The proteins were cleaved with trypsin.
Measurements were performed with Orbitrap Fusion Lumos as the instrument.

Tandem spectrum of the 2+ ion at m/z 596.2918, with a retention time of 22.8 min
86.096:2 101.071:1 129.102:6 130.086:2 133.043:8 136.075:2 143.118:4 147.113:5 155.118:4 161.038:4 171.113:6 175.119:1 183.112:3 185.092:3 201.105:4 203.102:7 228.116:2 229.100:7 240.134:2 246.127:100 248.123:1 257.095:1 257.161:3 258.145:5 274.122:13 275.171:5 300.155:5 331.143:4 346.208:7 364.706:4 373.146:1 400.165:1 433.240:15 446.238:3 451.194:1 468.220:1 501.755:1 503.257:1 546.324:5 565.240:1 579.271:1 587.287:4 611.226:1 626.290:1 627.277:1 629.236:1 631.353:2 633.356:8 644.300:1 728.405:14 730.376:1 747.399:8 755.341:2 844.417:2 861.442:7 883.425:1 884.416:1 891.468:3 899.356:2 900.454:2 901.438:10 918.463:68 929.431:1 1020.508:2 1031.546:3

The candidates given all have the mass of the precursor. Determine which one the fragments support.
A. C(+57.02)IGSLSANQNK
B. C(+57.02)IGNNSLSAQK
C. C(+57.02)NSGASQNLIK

C(+57.02)IGNNSLSAQK, labeled B.

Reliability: very high
Fragment annotation:
y1	147.113
y2	275.171
y3	346.208
y4	433.240
y5	546.324
y6	633.356
y7	747.399
y8	861.442
y9	918.463
y10	1031.546
b2	274.122
b3	331.143
y1-18	129.102
y1-17	130.086
y2-18	257.161
y2-17	258.145
y7-17	730.376
y8-17	844.417
y9-18	900.454
y9-17	901.438
b6-17	629.236
a1	133.043
a2	246.127
prec-18^2	587.287
int. GNNS	373.146
imm L/I	86.096
imm Q	101.071
Apparently also in the isolation window: GLEYPKEQAR/2 at m/z 595.81, with b2 171.113, y1 175.119, b3 300.155, y4 503.257, y5 631.353, y6 728.405, y7 891.468, y8 1020.508